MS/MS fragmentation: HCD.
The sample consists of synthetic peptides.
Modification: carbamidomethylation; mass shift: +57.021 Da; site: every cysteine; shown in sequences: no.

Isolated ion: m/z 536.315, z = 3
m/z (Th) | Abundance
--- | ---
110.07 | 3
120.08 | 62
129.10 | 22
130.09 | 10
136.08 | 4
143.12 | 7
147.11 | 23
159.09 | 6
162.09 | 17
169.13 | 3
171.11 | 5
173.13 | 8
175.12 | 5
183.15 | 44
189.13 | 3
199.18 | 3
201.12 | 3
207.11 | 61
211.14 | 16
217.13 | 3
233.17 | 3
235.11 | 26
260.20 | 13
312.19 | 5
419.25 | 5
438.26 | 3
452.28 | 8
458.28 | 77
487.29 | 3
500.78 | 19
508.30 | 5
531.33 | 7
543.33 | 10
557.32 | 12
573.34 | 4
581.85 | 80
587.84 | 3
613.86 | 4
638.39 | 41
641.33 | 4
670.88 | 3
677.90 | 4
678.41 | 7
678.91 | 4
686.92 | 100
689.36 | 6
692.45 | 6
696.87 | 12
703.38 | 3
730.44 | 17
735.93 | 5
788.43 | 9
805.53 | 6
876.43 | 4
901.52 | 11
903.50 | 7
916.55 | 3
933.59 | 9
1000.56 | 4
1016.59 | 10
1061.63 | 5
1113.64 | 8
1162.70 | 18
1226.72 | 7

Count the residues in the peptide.
13 amino acid residues.

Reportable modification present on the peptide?
No, none to report.

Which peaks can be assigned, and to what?
147.11 y1, 260.20 y2, 692.45 y5, 805.53 y6, 933.59 y7, 531.33 y8 2+, 1162.70 y9, 581.85 y9 2+, 638.39 y10 2+, 686.92 y11 2+, 458.28 y11 3+, 730.44 y12 2+, 487.29 y12 3+, 235.11 b2, 129.10 y1-H2O, 130.09 y1-NH3, 573.34 y9-NH3 2+, 678.41 y11-NH3 2+, 207.11 a2, 183.15 internal PI-CO, 211.14 internal PI, 312.19 internal PIT, 120.08 immonium F, 136.08 immonium Y

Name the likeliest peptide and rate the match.
FSPITQQLRYLLK, probability 99%